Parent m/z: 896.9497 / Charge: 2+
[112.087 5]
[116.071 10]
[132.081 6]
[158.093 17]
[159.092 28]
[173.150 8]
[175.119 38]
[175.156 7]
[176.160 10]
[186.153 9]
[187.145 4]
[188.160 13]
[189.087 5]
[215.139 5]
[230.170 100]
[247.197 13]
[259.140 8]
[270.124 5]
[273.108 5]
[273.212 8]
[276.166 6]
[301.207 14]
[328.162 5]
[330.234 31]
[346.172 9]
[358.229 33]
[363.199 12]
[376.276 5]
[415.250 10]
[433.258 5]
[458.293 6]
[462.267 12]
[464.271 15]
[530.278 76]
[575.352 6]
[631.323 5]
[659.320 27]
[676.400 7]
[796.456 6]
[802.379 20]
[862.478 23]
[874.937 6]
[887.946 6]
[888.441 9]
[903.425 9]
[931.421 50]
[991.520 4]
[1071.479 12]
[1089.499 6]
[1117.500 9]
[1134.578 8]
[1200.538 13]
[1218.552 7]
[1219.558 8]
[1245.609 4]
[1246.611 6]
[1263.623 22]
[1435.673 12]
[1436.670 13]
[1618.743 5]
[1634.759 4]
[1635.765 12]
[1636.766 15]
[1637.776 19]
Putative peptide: [TMT6plex]-QGDEE[Methyl]EWTIVSTR, 90%
Monoisotopic mass: 1791.8842 Da
Precursor error: +0.4 ppm
Intensity explained: 76%
Bond coverage: 12 of 12
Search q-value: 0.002
Protein: Titin (Ttn, A2ASS6)
Protein positions: 28996-29008
Protein's organism: Mus musculus
Neutral mass: 1791.885 Da
Order not shown by the fragments: none
Fragment annotation: y1 (175.119), y2 (276.166), y3 (363.199), y4 (462.267), y5 (575.352), y6 (676.400), y7 (862.478), y8 (991.520), y9 (1134.578), y10 (1263.623), y12 (1435.673), b1 (358.229), b2 (415.250), b3 (530.278), b4 (659.320), b5 (802.379), b6 (931.421), b7 (1117.500), b8 (1218.552), y1-NH3 (158.093), y2-NH3 (259.140), y3-NH3 (346.172), y10-H2O (1245.609), b8-H2O (1200.538), a1 (330.234), a4 (631.323), a6 (903.425), a7 (1089.499), precursor-H2O++ (887.946), precursor-NH3++ (888.441), int. TI-CO (187.145), int. ST (189.087), int. TI (215.139), int. EE[Methyl] (273.108), immonium R-NH3 (112.087), immonium W (159.092), intact tag (230.170), b8 iso1 (1219.558), y10-H2O iso1 (1246.611), y12 iso1 (1436.670)

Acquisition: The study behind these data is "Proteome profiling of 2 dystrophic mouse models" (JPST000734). Species of origin: Mus musculus. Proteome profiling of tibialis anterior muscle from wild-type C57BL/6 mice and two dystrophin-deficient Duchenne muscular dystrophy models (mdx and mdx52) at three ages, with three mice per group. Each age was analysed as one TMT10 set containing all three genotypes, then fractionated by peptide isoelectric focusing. Sample details: strain: C57BL/6 background; material: tibialis anterior muscle; health: mixed: healthy and Duchenne muscular dystrophy models; multiplexed genotypes: wild type, mdx, mdx52 (3 mice each); fraction: IEF fraction 23. Cleaved with trypsin. Peptides were fragmented with HCD and the spectra were recorded on Q Exactive.